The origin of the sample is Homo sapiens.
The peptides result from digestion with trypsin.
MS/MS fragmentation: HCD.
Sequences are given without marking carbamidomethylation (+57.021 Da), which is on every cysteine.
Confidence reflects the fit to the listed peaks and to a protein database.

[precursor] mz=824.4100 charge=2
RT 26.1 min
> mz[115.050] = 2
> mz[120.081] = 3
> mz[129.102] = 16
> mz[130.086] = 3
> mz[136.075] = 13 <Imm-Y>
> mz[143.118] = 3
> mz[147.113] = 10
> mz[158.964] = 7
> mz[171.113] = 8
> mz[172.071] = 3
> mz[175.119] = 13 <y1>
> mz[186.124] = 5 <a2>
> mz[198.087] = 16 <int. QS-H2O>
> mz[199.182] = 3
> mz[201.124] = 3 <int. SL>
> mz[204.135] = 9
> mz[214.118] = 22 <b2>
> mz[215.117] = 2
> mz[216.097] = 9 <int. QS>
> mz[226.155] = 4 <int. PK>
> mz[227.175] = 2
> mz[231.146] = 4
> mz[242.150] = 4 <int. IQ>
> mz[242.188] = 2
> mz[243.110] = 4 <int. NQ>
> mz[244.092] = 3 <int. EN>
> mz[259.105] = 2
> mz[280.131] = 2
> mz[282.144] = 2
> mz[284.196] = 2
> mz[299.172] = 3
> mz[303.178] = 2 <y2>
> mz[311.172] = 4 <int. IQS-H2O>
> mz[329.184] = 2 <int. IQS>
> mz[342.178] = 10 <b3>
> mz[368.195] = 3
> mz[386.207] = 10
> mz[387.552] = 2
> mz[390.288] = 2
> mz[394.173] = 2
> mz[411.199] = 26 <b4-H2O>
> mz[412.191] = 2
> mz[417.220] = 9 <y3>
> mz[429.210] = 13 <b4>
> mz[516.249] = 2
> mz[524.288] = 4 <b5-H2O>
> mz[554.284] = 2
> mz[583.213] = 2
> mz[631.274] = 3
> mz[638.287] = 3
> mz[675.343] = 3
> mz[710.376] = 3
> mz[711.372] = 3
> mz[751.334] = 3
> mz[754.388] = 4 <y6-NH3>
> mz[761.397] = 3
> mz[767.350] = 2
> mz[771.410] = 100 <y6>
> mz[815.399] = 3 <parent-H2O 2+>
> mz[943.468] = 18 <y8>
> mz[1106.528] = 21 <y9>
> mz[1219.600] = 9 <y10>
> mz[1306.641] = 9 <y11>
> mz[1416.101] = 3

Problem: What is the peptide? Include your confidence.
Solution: [+43.0058]-GIQSLYGDPKENQR
Match probability: 0.99